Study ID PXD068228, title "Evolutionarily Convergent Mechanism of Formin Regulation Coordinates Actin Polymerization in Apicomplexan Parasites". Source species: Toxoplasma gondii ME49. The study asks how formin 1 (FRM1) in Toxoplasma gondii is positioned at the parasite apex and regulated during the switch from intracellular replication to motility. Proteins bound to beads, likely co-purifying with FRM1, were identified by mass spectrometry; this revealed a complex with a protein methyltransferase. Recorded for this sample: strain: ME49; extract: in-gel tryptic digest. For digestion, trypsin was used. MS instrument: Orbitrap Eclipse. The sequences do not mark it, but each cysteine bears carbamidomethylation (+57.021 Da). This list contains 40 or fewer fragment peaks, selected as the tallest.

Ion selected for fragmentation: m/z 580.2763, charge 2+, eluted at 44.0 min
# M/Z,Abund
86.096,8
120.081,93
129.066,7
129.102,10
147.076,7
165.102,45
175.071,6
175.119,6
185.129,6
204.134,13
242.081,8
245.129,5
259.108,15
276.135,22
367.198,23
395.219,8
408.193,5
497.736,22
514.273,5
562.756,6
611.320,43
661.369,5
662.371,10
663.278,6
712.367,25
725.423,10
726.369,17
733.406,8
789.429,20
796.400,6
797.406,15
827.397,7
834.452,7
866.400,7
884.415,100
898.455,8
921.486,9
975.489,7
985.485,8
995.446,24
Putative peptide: FQGDTPFYGK, high
Modified residues: none
Theoretical neutral mass: 1158.5346 Da
Precursor mass error: +3.0 ppm
Backbone bonds with an ion: 6 of 9
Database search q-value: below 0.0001
Source protein: Uncharacterized protein (TGME49_278720, S8G199)
Residues: 167-176
Taxon: Toxoplasma gondii
Precursor neutral mass: 1158.538 Da
Residues the ladder does not order: F1-Q2, P6-F7, G9-K10
Annotation: 884.415 = y8 | 120.081 = immonium F | 611.320 = y5 | 712.367 = y6 | 995.446 = y9-NH3 | 367.198 = y3 | 276.135 = b2 | 497.736 = y9-H2O(2+) | 259.108 = b2-NH3 | 204.134 = y2 | 129.102 = y1-H2O | 827.397 = y7 | 866.400 = y8-H2O | 245.129 = internal PF | 408.193 = internal PFY